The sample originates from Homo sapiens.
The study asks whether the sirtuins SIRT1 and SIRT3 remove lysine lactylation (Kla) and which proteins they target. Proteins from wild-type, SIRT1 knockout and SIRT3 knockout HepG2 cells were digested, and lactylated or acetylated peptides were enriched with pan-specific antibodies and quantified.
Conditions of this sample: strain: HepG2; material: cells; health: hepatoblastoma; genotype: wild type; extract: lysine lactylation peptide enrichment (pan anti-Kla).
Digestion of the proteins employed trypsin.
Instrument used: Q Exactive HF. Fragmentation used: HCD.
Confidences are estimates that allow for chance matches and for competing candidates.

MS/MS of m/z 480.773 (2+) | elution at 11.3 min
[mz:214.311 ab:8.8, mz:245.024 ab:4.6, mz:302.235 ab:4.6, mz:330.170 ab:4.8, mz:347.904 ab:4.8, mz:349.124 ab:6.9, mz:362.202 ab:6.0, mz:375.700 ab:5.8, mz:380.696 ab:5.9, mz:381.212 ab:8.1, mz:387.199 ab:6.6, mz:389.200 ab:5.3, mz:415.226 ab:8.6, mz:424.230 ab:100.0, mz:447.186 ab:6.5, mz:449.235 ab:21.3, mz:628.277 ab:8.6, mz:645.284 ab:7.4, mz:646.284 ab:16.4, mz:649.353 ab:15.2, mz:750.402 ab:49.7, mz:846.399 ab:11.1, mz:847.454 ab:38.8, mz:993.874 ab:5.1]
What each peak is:
y7++	424.230
y6	750.402
y7	847.454
y4	449.235
y5	649.353
y7-H2O++	415.226
y3	362.202
y6++	375.700
Putative IDs:
  LPTK(+72.02)SSQK | likely, 75%
  another sequence or form | unlikely, 25%
Neutral mass: 959.531 Da